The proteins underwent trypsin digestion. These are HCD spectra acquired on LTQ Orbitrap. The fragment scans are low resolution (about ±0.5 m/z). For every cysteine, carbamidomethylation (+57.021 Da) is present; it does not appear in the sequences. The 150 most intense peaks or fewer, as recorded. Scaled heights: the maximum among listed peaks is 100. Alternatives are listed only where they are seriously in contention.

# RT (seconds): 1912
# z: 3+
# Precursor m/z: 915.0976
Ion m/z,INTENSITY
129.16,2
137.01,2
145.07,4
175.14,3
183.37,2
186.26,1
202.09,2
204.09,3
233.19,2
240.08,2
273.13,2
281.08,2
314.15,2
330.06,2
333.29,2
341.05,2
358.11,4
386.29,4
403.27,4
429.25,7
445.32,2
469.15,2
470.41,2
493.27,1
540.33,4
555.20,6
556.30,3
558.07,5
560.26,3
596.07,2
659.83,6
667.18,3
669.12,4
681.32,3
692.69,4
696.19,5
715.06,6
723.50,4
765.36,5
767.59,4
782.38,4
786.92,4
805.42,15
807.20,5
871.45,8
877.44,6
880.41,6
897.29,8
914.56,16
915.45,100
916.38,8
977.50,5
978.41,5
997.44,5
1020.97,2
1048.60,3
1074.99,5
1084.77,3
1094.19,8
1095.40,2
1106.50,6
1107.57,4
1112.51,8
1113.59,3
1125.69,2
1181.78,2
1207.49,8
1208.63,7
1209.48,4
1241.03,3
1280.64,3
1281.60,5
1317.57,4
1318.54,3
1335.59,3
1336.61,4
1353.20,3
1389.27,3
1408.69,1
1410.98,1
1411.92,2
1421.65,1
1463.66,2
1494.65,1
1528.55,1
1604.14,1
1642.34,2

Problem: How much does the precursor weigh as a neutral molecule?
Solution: (m/z − 1.00728) × 3 = 2742.271 Da.

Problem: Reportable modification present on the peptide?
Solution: Negative.

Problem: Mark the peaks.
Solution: {"175.14": "y3++", "805.42": "y7", "403.27": "y7++", "977.50": "y9", "1106.50": "y10", "1207.49": "y11", "1335.59": "y12", "1463.66": "y13", "358.11": "b3", "429.25": "b4", "1112.51": "b10", "1280.64": "b12", "1408.69": "b13", "129.16": "y1-H2O", "1317.57": "y12-H2O", "765.36": "b7-H2O", "1107.57": "y10 isotope", "1113.59": "b10 isotope", "1208.63": "y11 isotope", "1318.54": "y12-H2O isotope"}

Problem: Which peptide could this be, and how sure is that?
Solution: VEEAEPKAEEPAQQTETAPTEETTK
Chance of being right: 0.99
Other contenders: nothing close

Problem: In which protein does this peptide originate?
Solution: MARCKS-related protein 1-A (marcksl1a, Q6PD99), residues 165 to 189.